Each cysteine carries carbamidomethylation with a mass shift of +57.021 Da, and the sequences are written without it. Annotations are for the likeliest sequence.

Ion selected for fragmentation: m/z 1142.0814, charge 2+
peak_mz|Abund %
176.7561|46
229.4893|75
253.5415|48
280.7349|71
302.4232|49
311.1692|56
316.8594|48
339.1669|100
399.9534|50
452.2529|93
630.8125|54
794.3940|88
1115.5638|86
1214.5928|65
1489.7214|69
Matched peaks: {"1115.5638": "y10", "1489.7214": "y13", "339.1669": "b3", "452.2529": "b4", "794.3940": "b7", "311.1692": "a3"}
Candidates:
* (-17.03)-QNILENVFQVGMHDISVQTK | 60%

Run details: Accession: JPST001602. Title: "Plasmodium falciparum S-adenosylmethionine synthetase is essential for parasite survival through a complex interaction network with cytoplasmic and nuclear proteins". Recorded for this sample: organism: Plasmodium falciparum; strain: NF54; extract: streptavidin pull-down of biotinylated proteins; method: nanoLC-MS/MS Orbitrap Exploris 480 DDA positive mode. The peptides result from digestion with trypsin. The data were collected using HCD fragmentation.